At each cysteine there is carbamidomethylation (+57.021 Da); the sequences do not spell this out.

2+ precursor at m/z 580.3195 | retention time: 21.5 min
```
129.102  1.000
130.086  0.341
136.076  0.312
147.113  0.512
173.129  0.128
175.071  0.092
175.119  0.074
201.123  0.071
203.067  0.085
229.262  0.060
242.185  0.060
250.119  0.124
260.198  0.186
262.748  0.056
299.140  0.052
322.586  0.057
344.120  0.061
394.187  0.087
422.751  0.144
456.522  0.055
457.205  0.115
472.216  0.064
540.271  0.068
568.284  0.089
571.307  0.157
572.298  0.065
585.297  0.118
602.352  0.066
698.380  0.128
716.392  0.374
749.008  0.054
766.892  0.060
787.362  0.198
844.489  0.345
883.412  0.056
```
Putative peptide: DSIKNNDLLK, high, 99%
Elemental formula: C49H86N14O18
Mass error: -0.0 ppm
Matched intensity: 79%
Residues whose order the peaks leave open: D1-S2, N6-D7
Ions assigned:
129.102	y1-H2O
147.113	y1
716.392	y6
844.489	y7
130.086	y1-NH3
787.362	b7
260.198	y2
571.307	parent-H2O^2+
422.751	y7^2+
173.129	internal SI-CO
698.380	y6-H2O
457.205	internal NNDL
175.071	a2
394.187	b7^2+
203.067	b2
201.123	internal SI
540.271	b5-H2O
602.352	y5
472.216	internal KNND
344.120	internal NND
242.185	y2-H2O
883.412	b8-NH3

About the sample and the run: Conditions of this sample: organism: Plasmodium falciparum. Proteins were digested with trypsin. The technique used to fragment the peptides was HCD.